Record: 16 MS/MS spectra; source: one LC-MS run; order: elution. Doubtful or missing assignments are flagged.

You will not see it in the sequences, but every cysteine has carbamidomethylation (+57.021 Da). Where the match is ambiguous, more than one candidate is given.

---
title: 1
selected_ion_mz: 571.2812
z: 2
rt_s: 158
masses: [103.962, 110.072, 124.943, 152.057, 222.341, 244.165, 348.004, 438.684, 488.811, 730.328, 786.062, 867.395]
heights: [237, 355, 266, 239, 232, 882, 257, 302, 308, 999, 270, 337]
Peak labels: 110.07 is Imm-H | 730.33 is b6 | 867.40 is b7
Peptide call: NERMAQHQK
How sure: 0.90
Explained intensity: 36%
Protein match: STE20-like serine/threonine-protein kinase (Slk, O54988)
Observed mass: 1140.548 Da
Order not shown by the fragments: N1-Q6, Q8-K9

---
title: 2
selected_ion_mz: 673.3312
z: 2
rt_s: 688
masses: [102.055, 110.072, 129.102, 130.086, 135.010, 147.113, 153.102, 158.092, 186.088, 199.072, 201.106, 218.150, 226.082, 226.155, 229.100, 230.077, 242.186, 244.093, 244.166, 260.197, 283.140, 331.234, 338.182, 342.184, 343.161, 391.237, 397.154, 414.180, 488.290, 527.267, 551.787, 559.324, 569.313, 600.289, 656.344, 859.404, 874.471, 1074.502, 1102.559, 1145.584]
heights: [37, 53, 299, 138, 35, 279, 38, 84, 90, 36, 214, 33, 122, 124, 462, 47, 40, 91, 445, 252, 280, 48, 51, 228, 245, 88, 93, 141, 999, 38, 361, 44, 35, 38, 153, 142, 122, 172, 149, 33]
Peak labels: 102.06 is a1 | 129.10 is y1-H2O | 130.09 is y1-NH3 | 147.11 is y1 | 226.08 is b2-H2O | 226.16 is y2-H2O | 244.09 is b2 | 244.17 is y2 | 551.79 is y10^2 | 600.29 is y11-NH3^2 | 874.47 is y8 | 1102.56 is y10
Peptide call: ENPMTNRSTAPK
How sure: 0.90
Explained intensity: 35%
Protein match: Sulfotransferase 1C2 (Sult1c2, Q9D939)
Observed mass: 1344.648 Da
Order not shown by the fragments: E1-N2, P3-M4, T5-A10

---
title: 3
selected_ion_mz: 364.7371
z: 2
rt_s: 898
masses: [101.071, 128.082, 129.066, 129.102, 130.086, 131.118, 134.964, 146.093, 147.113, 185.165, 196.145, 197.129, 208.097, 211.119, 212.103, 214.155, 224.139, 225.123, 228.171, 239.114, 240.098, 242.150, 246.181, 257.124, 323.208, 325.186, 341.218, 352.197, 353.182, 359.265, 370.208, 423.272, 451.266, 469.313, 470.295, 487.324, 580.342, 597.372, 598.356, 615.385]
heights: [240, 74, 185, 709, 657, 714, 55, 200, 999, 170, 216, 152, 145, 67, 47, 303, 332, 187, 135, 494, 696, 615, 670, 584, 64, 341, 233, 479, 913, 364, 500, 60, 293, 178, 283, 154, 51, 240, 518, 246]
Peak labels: no assignments
Peptide call: unidentified
Observed mass: 727.460 Da

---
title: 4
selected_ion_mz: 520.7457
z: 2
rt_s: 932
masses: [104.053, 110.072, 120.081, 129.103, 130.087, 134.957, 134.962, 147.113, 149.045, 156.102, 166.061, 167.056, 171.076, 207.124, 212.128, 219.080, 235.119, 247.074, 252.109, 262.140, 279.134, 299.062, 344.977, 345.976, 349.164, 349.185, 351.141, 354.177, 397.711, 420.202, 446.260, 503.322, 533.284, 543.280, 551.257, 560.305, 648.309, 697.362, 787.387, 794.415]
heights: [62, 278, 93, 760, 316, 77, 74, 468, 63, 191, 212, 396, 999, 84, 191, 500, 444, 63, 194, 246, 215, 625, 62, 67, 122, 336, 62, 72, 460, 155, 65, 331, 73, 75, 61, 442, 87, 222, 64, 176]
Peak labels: 104.05 is Imm-M | 110.07 is Imm-H | 129.10 is y1-H2O | 130.09 is y1-NH3 | 147.11 is y1 | 219.08 is a2 | 247.07 is b2 | 262.14 is y2 | 349.16 is int PHN | 349.19 is y6^2 | 397.71 is y7^2 | 420.20 is int PHNA | 446.26 is y4 | 533.28 is int PHNAL | 543.28 is y5-NH3 | 560.31 is y5 | 648.31 is int PHNALD | 697.36 is y6 | 794.42 is y7
Peptide call: DMPHNALDK
How sure: 0.99
Explained intensity: 52%
Protein match: Protein-tyrosine kinase 2-beta (Ptk2b, Q9QVP9)
Observed mass: 1039.477 Da
Order not shown by the fragments: D1-M2, A6-L7

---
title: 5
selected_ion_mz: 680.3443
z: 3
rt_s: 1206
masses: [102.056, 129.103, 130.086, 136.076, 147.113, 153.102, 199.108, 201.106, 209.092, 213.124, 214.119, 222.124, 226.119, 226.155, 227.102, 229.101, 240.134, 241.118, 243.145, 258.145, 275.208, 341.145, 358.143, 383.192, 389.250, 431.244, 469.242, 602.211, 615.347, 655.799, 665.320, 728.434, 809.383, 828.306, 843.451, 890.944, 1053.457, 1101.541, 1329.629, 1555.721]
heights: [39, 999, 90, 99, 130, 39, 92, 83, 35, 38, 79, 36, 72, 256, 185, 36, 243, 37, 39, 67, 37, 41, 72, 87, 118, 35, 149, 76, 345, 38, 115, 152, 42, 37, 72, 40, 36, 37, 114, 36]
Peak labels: no assignments
Peptide call: no peptide assigned
Observed mass: 2038.011 Da

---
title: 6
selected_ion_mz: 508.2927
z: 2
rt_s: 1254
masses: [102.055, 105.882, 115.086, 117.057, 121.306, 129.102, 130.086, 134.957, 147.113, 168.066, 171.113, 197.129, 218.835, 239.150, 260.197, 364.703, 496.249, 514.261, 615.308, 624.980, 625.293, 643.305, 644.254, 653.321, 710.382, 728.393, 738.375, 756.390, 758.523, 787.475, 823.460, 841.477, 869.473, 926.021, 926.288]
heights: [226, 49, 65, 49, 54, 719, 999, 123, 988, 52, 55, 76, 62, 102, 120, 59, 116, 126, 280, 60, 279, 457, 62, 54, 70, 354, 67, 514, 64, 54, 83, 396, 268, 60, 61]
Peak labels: 102.06 is a1 | 129.10 is y1-H2O | 130.09 is y1-NH3 | 147.11 is y1 | 260.20 is y2 | 496.25 is b4-H2O | 514.26 is b4 | 615.31 is a5 | 625.29 is b5-H2O | 643.31 is b5 | 728.39 is a6 | 738.38 is b6-H2O | 756.39 is b6 | 841.48 is a7 | 869.47 is b7
Peptide call: EEVREILK
How sure: 0.65
Competing matches: EDRLELLK (0.15)
Observed mass: 1014.571 Da

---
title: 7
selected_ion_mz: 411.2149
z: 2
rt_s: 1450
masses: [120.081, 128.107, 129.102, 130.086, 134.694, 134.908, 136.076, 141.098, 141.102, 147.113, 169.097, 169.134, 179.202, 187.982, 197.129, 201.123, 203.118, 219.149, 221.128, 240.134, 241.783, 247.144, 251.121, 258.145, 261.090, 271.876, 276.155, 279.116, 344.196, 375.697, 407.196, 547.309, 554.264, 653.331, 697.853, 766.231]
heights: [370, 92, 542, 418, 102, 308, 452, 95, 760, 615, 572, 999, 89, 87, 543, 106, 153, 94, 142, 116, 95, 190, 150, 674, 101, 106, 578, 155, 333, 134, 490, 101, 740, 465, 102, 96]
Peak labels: 120.08 is Imm-F | 129.10 is y1-H2O | 130.09 is y1-NH3 | 141.10 is a2 | 147.11 is y1 | 169.10 is b2 | 169.13 is int PV-CO | 197.13 is int PV | 219.15 is int VF-CO | 247.14 is int VF | 251.12 is int FM-CO | 258.15 is y2-H2O | 261.09 is int ME | 276.16 is y2 | 279.12 is int FM | 344.20 is int PVF | 375.70 is y6^2 | 407.20 is y3 | 554.26 is y4 | 653.33 is y5
Peptide call: APVFMEK
How sure: 0.99
Explained intensity: 80%
Observed mass: 820.415 Da
Order not shown by the fragments: none

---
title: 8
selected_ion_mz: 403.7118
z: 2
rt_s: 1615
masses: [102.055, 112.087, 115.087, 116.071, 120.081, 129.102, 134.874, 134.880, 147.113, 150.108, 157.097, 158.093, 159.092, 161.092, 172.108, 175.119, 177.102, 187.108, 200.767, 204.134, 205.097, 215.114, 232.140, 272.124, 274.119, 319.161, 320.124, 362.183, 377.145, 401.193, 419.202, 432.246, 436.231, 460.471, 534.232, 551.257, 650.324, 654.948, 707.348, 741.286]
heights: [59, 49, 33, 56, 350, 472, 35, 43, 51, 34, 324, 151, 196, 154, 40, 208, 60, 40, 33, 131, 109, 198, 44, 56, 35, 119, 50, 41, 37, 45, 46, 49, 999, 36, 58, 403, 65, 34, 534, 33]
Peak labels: no assignments
Peptide call: unknown
Observed mass: 805.409 Da

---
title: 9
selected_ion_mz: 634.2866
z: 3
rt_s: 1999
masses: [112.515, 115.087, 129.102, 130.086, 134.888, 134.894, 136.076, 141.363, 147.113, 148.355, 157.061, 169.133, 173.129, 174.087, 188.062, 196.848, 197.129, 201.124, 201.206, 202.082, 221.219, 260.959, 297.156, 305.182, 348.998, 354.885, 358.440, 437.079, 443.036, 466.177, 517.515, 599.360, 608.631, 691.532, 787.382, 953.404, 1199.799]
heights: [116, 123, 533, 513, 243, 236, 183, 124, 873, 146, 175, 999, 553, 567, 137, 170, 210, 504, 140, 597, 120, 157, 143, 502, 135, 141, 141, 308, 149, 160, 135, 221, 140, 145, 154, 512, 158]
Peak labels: no assignments
Peptide call: unidentified
Observed mass: 1899.838 Da

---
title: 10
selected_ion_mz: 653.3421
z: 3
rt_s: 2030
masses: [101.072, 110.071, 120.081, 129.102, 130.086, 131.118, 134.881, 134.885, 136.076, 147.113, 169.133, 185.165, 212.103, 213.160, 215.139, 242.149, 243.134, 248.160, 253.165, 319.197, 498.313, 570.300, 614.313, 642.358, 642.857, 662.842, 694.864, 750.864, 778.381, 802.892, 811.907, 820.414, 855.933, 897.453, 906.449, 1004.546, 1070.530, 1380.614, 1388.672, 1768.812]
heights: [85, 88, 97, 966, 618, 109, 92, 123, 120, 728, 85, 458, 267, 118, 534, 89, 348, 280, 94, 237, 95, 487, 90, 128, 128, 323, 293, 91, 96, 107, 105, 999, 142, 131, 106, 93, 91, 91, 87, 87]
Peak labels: 101.07 is Imm-Q | 129.10 is y1-H2O | 130.09 is y1-NH3 | 147.11 is y1 | 242.15 is b2 | 248.16 is y2 | 319.20 is y3 | 570.30 is b5 | 662.84 is b11^2 | 694.86 is y12^2 | 811.91 is b14-NH3^2 | 820.41 is b14^2 | 855.93 is b15^2 | 897.45 is b16-H2O^2 | 906.45 is b16^2
Peptide call: LQGRDLRPVECLSDATK
How sure: 0.90
Explained intensity: 60%
Observed mass: 1957.004 Da
Order not shown by the fragments: L1-Q2, G3-D5, L6-C11, L12-D14

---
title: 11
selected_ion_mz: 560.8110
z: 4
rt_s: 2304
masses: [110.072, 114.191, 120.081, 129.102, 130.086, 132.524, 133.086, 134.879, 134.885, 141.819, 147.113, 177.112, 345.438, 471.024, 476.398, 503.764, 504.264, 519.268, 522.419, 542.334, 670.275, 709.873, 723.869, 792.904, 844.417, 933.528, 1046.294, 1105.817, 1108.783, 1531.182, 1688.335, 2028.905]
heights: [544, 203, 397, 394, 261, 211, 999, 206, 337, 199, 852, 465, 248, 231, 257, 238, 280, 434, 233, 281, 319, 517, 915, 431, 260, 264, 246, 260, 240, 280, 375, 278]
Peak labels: no assignments
Peptide call: none found
Observed mass: 2239.215 Da

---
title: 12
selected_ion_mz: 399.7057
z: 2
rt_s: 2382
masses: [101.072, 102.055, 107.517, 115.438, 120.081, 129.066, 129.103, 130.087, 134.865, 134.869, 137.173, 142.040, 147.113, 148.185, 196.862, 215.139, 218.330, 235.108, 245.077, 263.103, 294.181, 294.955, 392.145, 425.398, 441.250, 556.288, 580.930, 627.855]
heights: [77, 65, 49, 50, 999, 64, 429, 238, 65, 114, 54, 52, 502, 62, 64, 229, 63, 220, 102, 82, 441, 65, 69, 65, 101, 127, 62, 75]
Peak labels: no assignments
Peptide call: no peptide assigned
Observed mass: 797.397 Da

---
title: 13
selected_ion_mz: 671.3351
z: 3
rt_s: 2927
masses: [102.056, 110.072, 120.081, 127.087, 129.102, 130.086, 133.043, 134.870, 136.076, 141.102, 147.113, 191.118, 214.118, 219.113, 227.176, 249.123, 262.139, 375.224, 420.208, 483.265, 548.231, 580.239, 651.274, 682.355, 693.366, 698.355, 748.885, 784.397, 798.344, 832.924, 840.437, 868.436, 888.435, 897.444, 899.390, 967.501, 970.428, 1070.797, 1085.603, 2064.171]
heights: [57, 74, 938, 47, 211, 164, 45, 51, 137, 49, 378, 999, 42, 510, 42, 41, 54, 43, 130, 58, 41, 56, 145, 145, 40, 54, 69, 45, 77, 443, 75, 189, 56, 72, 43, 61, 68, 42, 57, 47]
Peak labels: 102.06 is Imm-E | 120.08 is Imm-F | 129.10 is y1-H2O | 130.09 is y1-NH3 | 133.04 is Imm-C(cam) | 147.11 is y1 | 191.12 is a2 | 219.11 is b2 | 249.12 is int TF | 420.21 is y4 | 483.27 is int PATGR | 580.24 is y5 | 651.27 is y6 | 698.36 is y13^2 | 748.89 is y14^2 | 784.40 is y15^2 | 798.34 is y7 | 832.92 is y16^2 | 888.44 is y17-H2O^2 | 897.44 is y17^2 | 899.39 is y8 | 970.43 is y9
Peptide call: AFEPATGRVIATFACSGEK
How sure: 0.99
Explained intensity: 79%
Protein match: 4-trimethylaminobutyraldehyde dehydrogenase (Aldh9a1, Q9JLJ2)
Observed mass: 2010.983 Da
Order not shown by the fragments: A1-F2, G7-I10, S16-E18

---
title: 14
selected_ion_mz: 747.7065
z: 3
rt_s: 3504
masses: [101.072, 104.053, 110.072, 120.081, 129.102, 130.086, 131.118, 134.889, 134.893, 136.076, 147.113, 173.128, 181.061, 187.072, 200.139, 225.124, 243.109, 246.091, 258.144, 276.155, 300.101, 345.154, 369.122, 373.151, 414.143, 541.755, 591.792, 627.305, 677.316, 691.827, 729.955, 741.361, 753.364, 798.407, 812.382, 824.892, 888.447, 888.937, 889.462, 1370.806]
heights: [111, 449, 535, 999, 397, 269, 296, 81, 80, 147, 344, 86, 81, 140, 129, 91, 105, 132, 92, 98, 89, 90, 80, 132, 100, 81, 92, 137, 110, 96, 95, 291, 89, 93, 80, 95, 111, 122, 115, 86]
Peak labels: no assignments
Peptide call: no confident match
Observed mass: 2240.098 Da

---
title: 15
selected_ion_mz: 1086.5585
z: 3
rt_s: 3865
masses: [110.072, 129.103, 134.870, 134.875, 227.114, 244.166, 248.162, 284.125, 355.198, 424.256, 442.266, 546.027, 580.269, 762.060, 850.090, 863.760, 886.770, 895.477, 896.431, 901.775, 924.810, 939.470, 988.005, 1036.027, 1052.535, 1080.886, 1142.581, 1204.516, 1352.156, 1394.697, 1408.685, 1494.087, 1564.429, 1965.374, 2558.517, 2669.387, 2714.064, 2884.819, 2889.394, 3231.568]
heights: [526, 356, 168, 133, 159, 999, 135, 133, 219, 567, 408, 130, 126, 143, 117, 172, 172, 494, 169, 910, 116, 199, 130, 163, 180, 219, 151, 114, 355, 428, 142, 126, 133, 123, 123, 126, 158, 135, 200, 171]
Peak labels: 110.07 is Imm-H | 129.10 is y1-H2O | 227.11 is b2-NH3 | 244.17 is y2 | 424.26 is y4-H2O | 442.27 is y4 | 895.48 is b15^2 | 988.01 is b17^2 | 1052.54 is b18^2 | 1080.89 is precursor-NH3^3 | 1352.16 is b23^2 | 1408.69 is b24^2
Peptide call: SRLEQEIATYRSLLEGQEAHYNNLPTPK
How sure: 0.60
Observed mass: 3256.654 Da

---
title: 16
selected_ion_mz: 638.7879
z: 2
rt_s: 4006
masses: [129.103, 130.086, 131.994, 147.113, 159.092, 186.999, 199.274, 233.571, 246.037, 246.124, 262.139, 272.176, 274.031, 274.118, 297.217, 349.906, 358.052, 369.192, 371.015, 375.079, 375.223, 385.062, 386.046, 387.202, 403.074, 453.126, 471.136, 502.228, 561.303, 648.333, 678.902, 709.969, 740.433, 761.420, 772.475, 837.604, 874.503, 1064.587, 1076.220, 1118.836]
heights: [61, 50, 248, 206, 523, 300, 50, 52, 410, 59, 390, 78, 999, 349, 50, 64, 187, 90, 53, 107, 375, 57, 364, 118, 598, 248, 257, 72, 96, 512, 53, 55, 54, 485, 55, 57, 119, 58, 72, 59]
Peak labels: 129.10 is y1-H2O | 130.09 is y1-NH3 | 147.11 is y1 | 262.14 is y2 | 375.22 is y3
Peptide call: KCCPGSPDIDK
How sure: 0.40
Observed mass: 1275.561 Da

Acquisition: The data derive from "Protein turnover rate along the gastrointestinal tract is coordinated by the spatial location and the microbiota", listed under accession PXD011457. The biological source of the sample is Mus musculus. Epithelial cells were lysed in boiling SDS buffer, digested with LysC by FASP and fractionated by SAX into pH fractions. Mucus samples were prepared by FASP with guanidinium chloride. Analysis was by nanoLC-MS/MS on a Q Exactive. Conditions of this sample: treatment: germ-free. Precursor fragmentation: HCD.